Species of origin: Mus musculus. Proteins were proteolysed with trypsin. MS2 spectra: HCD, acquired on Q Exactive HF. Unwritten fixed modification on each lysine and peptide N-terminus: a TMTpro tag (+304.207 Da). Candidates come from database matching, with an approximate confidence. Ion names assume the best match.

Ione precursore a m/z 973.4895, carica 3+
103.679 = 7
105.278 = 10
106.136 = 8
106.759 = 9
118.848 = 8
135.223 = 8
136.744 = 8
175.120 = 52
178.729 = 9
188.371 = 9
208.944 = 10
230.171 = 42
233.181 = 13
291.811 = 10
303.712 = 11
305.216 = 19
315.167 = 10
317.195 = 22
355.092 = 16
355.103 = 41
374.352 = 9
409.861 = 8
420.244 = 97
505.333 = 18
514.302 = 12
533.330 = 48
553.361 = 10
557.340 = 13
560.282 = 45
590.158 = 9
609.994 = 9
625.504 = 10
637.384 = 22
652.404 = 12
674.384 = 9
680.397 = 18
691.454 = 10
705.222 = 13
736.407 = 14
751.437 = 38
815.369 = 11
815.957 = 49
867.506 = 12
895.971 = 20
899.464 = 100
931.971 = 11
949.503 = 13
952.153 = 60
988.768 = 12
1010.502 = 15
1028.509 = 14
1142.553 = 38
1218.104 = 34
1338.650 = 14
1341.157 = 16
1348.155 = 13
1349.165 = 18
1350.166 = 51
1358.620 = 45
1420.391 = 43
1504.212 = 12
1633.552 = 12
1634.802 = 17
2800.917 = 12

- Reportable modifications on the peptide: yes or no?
  Yes, it bears oxidation on M5.

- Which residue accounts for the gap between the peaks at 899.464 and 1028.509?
  Between the peaks lies a gap of 129.045, matching glutamate (E), for which the residue mass is 129.043.

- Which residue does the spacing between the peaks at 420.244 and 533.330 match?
  A residue mass of 113.084, that of leucine or isoleucine (L/I), matches the observed gap of 113.086.

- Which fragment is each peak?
  175.120 -> y1, 317.195 -> y3, 560.282 -> y5, 899.464 -> y8, 1028.509 -> y9, 1142.553 -> y10, 1358.620 -> y12, 895.971 -> y13^2, 420.244 -> b1, 533.330 -> b2, 680.397 -> b3, 751.437 -> b4, 1010.502 -> b12^2, 949.503 -> b6-CH4SO, 505.333 -> a2, 652.404 -> a3, 952.153 -> p-CH4SO^3, 305.216 -> tag ion

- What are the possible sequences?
  #1 DIFAM(ox)DDKSENEPIENEAAR (confident, 99%)

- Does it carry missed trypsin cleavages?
  1, namely after K8.

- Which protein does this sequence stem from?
  Succinate--CoA ligase [GDP-forming] subunit beta, mitochondrial (Suclg2, Q9Z2I8), residues 273 to 292.